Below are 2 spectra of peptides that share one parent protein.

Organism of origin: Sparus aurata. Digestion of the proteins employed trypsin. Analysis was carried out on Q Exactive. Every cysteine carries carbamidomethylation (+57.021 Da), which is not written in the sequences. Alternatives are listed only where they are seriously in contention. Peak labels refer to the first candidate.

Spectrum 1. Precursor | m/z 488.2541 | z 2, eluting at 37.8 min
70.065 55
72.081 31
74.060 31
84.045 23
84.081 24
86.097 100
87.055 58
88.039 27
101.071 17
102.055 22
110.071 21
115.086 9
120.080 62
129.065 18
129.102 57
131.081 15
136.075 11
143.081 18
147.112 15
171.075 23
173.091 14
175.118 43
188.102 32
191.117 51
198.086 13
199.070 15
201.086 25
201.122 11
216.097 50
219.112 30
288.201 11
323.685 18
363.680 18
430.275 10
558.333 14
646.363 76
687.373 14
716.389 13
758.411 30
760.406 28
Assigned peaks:
175.118 y1
288.201 y2
646.363 y5
323.685 y5(2+)
760.406 y6
216.097 b2
198.086 b2-H2O
199.070 b2-NH3
87.055 a1
188.102 a2
70.065 immonium P
74.060 immonium T
86.097 immonium L/I
120.080 immonium F
Suggested sequence: NTNPNFLR (0.98)

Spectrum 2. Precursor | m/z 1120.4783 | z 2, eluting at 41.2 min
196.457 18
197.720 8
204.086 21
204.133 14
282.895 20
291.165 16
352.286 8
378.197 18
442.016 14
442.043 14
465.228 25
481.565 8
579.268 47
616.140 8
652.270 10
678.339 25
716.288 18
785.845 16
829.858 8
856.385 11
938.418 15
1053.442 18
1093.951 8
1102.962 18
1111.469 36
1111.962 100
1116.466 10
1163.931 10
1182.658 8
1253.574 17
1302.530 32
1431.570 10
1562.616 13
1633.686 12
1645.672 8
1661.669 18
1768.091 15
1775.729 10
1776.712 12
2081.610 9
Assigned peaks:
204.133 y2
291.165 y3
378.197 y4
465.228 y5
579.268 y6
678.339 y7
938.418 y9
1053.442 y10
856.385 b7
1116.466 b9
1302.530 b11
1431.570 b12
716.288 b12(2+)
1562.616 b13
1661.669 b14
1775.729 b15
1633.686 a14
1111.469 prec-H2O(2+)
1111.962 prec-NH3(2+)
Suggested sequence: QAQQERDEMADEMVNSSSGK (0.99)

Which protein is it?
Myosin-10-like (myh14, A0A671X9Y8).